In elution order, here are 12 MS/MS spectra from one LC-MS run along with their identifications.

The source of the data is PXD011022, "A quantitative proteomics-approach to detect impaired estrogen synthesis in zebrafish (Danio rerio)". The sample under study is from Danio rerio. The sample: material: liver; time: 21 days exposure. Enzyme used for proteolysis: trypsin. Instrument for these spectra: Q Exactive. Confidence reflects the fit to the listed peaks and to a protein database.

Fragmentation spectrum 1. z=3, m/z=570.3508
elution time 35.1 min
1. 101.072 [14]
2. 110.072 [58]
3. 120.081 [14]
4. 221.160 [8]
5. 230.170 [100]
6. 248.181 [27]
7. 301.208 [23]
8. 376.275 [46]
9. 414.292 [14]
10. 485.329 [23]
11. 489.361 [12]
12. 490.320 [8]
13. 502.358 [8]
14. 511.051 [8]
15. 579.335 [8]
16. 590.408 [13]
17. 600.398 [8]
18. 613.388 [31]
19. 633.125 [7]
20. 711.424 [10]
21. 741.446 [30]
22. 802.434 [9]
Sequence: [TMT6plex]-AIAQQLQHTLK[TMT6plex]
P(correct): 0.99
Precursor error: -5.6 ppm
Source protein: Vinculin (vclb, A0A0S2I7K2)
Protein positions: 571-581
Order taken from the database: L6-H8
Assigned peaks:
101.07	imm. Q
110.07	imm. H
230.17	whole tag
301.21	b1
376.28	y1
414.29	b2
485.33	b3
489.36	y2
590.41	y3
613.39	b4
741.45	b5

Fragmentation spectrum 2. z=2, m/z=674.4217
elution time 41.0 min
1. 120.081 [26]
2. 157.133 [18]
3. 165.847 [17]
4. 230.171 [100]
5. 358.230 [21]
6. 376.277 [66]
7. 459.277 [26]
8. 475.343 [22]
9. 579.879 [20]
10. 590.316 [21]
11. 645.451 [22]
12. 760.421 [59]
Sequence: [TMT6plex]-QTMIGIVK[TMT6plex]
P(correct): 0.99
Precursor error: -5.4 ppm
Source protein: Collagen alpha-6(VI) chain isoform X1 (LOC100535278, A0AC58H351)
Protein positions: 1413-1420
Order taken from the database: none
Assigned peaks:
230.17	whole tag
358.23	b1
376.28	y1
459.28	b2
475.34	y2
590.32	b3
645.45	y4
760.42	b5

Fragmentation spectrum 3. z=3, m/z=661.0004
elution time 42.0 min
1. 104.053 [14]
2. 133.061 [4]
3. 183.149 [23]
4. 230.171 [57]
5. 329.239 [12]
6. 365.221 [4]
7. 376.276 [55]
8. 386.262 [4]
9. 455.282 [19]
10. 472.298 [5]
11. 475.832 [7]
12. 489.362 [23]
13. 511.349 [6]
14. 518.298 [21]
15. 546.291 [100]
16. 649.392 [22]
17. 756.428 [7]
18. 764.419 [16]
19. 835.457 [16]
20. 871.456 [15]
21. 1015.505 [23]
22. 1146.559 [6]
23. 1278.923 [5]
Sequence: [TMT6plex]-VGC[Carbamidomethyl]PIDSGMADC[Carbamidomethyl]LK[TMT6plex]
P(correct): 0.99
Precursor error: -4.6 ppm
Source protein: Carboxylic ester hydrolase (cel.1, Q7SXC0)
Protein positions: 261-274
Order taken from the database: P4-I5, S7-G8
Assigned peaks:
104.05	imm. M
230.17	whole tag
329.24	b1
376.28	y1
386.26	b2
489.36	y2
518.30	a3
546.29	b3
649.39	y3
756.43	b5
764.42	y4
835.46	y5
871.46	b6
1015.51	b8
1146.56	b9

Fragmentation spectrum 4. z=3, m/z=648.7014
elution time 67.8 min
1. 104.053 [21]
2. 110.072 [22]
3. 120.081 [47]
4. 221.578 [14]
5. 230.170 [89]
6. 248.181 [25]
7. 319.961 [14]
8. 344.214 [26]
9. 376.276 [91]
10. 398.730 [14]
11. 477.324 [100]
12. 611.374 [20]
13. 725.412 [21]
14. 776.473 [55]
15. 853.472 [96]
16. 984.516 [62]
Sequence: [TMT6plex]-NPLGNAGMLAGEITK[TMT6plex]
P(correct): 0.99
Precursor error: -4.7 ppm
Source protein: Very long-chain specific acyl-CoA dehydrogenase, mitochondrial (acadvl, A0AB32TU96)
Protein positions: 498-512
Order taken from the database: P2-G4, A6-G7, L9-A10, G11-I13
Assigned peaks:
104.05	imm. M
230.17	whole tag
344.21	b1
376.28	y1
477.32	y2
611.37	b4
725.41	b5
776.47	y5
853.47	b7
984.52	b8

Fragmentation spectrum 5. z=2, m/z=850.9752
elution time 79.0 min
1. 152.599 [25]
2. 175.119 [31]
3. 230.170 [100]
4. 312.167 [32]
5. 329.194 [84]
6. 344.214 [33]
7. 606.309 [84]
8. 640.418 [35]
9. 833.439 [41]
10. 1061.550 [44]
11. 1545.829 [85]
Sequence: [TMT6plex]-NFDLNVELVVPGR
P(correct): 0.99
Precursor error: -6.0 ppm
Order taken from the database: F2-D3, L4-N5, V6-E7, L8-V10, P11-G12
Assigned peaks:
175.12	y1
230.17	whole tag
312.17	y3-17
329.19	y3
344.21	b1
606.31	b3
640.42	y6
833.44	b5
1061.55	b7

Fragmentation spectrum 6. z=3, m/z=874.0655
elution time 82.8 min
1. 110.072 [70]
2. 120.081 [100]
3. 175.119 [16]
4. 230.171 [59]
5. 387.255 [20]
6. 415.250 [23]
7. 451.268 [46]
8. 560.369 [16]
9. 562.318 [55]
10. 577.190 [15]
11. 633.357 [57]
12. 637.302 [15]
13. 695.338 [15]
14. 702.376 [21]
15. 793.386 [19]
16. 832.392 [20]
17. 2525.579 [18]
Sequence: [TMT6plex]-NAFAC[Carbamidomethyl]FDEEGTGFIHEDYLR
P(correct): 0.90
Precursor error: -6.0 ppm
Source protein: Myosin, light chain 12, genome duplicate 1 (myl12.1, Q6PHJ8)
Protein positions: 105-124
Order taken from the database: N1-A2, F6-I14, E16-D17, Y18-L19
Assigned peaks:
110.07	imm. H
120.08	imm. F
175.12	y1
230.17	whole tag
387.26	a2
415.25	b2
451.27	y3
562.32	b3
633.36	b4
695.34	y5
793.39	b5
832.39	y6

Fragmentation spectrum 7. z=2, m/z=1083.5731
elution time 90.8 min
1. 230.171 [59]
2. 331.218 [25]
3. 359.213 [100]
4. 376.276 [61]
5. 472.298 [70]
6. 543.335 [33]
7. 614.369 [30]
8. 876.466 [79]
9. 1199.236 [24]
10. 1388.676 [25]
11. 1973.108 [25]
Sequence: [TMT6plex]-EIAAFDAVNDESWLK[TMT6plex]
P(correct): 0.90
Precursor error: -4.3 ppm
Source protein: Malate dehydrogenase (mdh1aa, A0A8M1P861)
Protein positions: 206-220
Order taken from the database: F5-D6, A7-L14
Assigned peaks:
230.17	whole tag
331.22	a1
359.21	b1
376.28	y1
472.30	b2
543.34	b3
614.37	b4
876.47	b6

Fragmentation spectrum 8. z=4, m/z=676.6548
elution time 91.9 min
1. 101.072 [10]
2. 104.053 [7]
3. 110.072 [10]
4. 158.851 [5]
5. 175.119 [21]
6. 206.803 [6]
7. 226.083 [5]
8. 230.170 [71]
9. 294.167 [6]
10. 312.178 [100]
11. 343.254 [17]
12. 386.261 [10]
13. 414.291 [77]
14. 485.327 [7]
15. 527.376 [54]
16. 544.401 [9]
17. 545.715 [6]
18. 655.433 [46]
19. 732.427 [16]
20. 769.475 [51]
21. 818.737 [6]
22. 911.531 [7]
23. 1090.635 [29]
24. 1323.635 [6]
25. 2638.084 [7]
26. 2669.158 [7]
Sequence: [TMT6plex]-LALQNIGSMVK[TMT6plex]PGGILIIDHR
P(correct): 0.90
Precursor error: -5.0 ppm
Source protein: Glycine N-methyltransferase (gnmt, Q6P607)
Protein positions: 157-177
Order taken from the database: G7-K11, P12-D19
Assigned peaks:
101.07	imm. Q
104.05	imm. M
110.07	imm. H
175.12	y1
230.17	whole tag
294.17	y2-18
312.18	y2
343.25	b1
414.29	b2
527.38	b3
655.43	b4
769.48	b5
911.53	y15(2+)
1090.64	y10

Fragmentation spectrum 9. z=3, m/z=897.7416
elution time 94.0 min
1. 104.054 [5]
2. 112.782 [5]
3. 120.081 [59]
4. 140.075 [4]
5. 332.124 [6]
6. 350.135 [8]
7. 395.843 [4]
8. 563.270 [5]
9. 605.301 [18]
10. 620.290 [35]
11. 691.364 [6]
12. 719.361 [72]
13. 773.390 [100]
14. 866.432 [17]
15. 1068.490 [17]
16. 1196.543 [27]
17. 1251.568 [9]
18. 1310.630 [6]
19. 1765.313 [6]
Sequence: [TMT6plex]-DSMGVFSDAGLMFESDPAGGTNTR
P(correct): 0.90
Precursor error: -4.7 ppm
Source protein: Complement C3a, tandem duplicate 3 (c3a.3, F1QX13)
Protein positions: 630-653
Order taken from the database: D1-M3, S7-D8, A9-G10, L11-M12, F13-D16, P17-A18, G19-R24
Assigned peaks:
104.05	imm. M
120.08	imm. F
332.12	FSD-18 internal
350.14	FSD internal
563.27	b3
605.30	y6
620.29	b4
691.36	a5
719.36	b5
773.39	y8
866.43	b6
1068.49	b8
1196.54	b10
1251.57	y12

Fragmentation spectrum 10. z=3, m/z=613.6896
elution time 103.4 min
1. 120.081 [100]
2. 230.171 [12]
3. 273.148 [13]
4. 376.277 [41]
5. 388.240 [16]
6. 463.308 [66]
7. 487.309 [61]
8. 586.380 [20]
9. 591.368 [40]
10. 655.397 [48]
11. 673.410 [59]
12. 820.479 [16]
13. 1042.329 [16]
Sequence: [TMT6plex]-SAVVSFLSDIQSK[TMT6plex]
P(correct): 0.99
Precursor error: -4.6 ppm
Source protein: Serotransferrin (tfa, B8JL43)
Protein positions: 595-607
Order taken from the database: S1-A2, L7-I10
Assigned peaks:
120.08	imm. F
230.17	whole tag
376.28	y1
388.24	b2
463.31	y2
487.31	b3
586.38	b4
591.37	y3
655.40	b5-18
673.41	b5
820.48	b6

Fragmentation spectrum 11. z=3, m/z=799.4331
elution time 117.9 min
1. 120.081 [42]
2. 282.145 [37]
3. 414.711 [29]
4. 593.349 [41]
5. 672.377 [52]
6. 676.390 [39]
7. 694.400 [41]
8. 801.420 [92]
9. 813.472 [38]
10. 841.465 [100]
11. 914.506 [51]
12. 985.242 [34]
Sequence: [TMT6plex]-TVYTFVGSPTTVIEGALNAAR
P(correct): 0.90
Precursor error: -7.3 ppm
Source protein: Formimidoyltransferase-cyclodeaminase (ftcd, A0A8M1PIL2)
Protein positions: 47-67
Order taken from the database: T1-Y3, V6-V12, G15-R21
Assigned peaks:
120.08	imm. F
593.35	b3
672.38	y7
676.39	b4-18
694.40	b4
801.42	y8
813.47	a5
841.47	b5
914.51	y9

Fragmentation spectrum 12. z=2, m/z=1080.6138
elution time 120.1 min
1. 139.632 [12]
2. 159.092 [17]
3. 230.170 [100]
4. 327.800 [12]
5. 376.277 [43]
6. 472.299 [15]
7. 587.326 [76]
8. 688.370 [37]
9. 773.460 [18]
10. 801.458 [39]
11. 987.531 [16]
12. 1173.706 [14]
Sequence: [TMT6plex]-LEDTLWAGLTDLNIK[TMT6plex]
P(correct): 0.90
Precursor error: -5.2 ppm
Source protein: 3-ketoacyl-CoA thiolase, mitochondrial (acaa2, Q7ZVG1)
Protein positions: 144-158
Order taken from the database: L1-E2, A7-I14
Assigned peaks:
159.09	imm. W
230.17	whole tag
376.28	y1
472.30	b2
587.33	b3
688.37	b4
773.46	a5
801.46	b5
987.53	b6
1173.71	y9